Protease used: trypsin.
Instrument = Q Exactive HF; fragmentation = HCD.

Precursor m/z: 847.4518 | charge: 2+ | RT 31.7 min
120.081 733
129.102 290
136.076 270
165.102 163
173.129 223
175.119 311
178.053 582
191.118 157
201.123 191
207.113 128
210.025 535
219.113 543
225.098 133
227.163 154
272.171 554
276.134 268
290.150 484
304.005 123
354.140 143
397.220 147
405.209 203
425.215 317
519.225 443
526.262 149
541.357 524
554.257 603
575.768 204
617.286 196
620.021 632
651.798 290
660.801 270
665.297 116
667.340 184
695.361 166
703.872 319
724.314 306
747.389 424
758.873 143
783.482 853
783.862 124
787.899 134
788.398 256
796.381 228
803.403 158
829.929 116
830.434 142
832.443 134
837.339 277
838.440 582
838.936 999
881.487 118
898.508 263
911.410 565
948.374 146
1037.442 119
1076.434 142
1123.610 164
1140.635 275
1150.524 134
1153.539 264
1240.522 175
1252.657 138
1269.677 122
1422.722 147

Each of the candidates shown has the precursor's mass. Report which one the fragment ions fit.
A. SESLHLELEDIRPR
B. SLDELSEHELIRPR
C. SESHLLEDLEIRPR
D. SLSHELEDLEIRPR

D

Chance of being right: 99%
Peak labels:
173.129 a2
175.119 y1
201.123 b2
225.098 SH internal
272.171 y2
354.140 SHE internal
397.220 a4
425.215 b4
526.262 a5
541.357 y4
554.257 b5
667.340 b6
695.361 y11-NH3++
703.872 y11++
747.389 y12++
783.482 y6
796.381 b7
838.440 precursor-H2O++
838.936 precursor-NH3++
881.487 y7-NH3
898.508 y7
911.410 b8
1123.610 y9-NH3
1140.635 y9
1153.539 b10
1252.657 y10-NH3
1269.677 y10
1422.722 b12
Likely interfering peptide: FAAYFQQGDMESNGK, charge 2, m/z 846.87; its peaks: b2 219.113, b3 290.150, y4 405.209, y8 837.339, y11 1240.522